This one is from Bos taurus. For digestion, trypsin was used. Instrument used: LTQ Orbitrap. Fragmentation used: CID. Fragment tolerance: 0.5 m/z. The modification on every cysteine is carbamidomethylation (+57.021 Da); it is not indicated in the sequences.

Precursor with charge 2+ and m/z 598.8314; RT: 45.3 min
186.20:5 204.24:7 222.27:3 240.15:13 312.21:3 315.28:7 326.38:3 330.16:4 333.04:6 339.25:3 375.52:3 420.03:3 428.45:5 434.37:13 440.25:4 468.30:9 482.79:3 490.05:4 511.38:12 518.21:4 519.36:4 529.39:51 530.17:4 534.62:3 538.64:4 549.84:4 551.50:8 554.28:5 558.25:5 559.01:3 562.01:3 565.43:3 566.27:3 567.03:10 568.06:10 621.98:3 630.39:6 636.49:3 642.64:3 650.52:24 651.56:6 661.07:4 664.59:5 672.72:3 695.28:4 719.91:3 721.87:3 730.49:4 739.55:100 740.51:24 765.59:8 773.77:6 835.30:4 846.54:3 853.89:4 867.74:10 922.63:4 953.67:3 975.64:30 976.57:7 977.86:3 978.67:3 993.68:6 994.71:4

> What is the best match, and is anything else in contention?
EAEKPIPVEGK
Est. probability: 99%

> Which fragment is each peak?
y2-H2O+ (186.20), y2+ (204.24), b3-H2O+ (312.21), y3-H2O+ (315.28), b3+ (330.16), y8++ (434.37), b4-H2O+ (440.25), y5-H2O+ (511.38), y5+ (529.39), b6-H2O+ (650.52), y7+ (739.55), y7+ isotope (740.51), b7+ (765.59), b8-H2O+ (846.54), y8+ (867.74), b9-H2O+ (975.64), b9+ (993.68), b9+ isotope (994.71)

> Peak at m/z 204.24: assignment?
Peak at m/z 204.24, assigned y2+: the last 2 residues (GK), charge 1+.